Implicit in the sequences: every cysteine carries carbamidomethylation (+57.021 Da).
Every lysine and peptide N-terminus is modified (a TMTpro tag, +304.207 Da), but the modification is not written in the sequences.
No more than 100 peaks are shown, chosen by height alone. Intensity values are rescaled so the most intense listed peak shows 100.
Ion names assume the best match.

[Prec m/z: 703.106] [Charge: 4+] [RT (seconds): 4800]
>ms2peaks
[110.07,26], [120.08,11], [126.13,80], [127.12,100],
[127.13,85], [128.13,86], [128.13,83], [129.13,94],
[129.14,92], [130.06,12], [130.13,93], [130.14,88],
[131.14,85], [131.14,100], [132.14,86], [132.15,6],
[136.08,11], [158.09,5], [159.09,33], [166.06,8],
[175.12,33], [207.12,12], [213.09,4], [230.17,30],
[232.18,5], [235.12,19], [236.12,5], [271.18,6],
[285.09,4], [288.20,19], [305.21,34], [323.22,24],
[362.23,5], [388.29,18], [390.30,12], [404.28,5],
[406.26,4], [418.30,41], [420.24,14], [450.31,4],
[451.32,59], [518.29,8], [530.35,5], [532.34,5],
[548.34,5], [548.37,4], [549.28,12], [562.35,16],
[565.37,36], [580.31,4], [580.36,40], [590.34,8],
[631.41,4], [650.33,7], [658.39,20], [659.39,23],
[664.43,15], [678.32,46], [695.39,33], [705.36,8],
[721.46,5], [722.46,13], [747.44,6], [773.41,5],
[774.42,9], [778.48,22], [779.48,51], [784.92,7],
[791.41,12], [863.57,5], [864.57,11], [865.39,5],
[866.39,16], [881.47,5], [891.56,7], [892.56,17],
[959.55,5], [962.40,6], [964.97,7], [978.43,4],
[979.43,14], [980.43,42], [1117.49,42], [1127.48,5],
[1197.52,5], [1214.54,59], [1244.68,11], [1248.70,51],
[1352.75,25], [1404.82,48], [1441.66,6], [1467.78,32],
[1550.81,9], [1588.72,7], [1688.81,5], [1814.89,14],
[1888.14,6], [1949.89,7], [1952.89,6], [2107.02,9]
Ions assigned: 451.32 [y1], 580.36 [y2], 695.39 [y3], 881.47 [y4], 420.24 [b1], 549.28 [b2], 678.32 [b3], 791.41 [b4], 1352.75 [b6], 1467.78 [b7], 784.92 [b8^2+], 1814.89 [b10], 964.97 [b11^2+], 562.35 [y2-H2O], 1550.81 [b8-H2O], 650.33 [a3], 159.09 [immonium W], 305.21 [intact tag], 126.13 [reporter ion], 127.12 [reporter ion], 127.13 [reporter ion], 128.13 [reporter ion], 128.13 [reporter ion], 129.13 [reporter ion], 129.14 [reporter ion], 130.13 [reporter ion], 130.14 [reporter ion], 131.14 [reporter ion], 131.14 [reporter ion], 132.14 [reporter ion], 132.15 [reporter ion]
Potential peptides:
- DEELEKDTMDNWDEK (confidence 99%)
PTMs: only the fixed ones
Calculated mass: 2808.3945 Da
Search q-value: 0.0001
Protein: Zinc finger CCCH domain-containing protein 15 (Zc3h15, Q3TIV5)
Organism: Mus musculus
Order not shown by the fragments: E5-K6, M9-D10
Likely interfering peptide: IFVGGIPHNCGETELR, charge 3, m/z 701.70; its peaks: 175.12 [y1], 288.20 [y2], 518.29 [y4], 565.37 [b2], 664.43 [b3], 721.46 [b4], 778.48 [b5], 891.56 [b6], 978.43 [y8]

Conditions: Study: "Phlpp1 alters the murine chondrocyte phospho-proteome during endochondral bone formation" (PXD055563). The material is from Mus musculus. Conditions of this sample: material: chondrocytes; extract: total protein (unenriched); fraction: 11. The digesting enzyme was trypsin. Spectra from Orbitrap Fusion Lumos.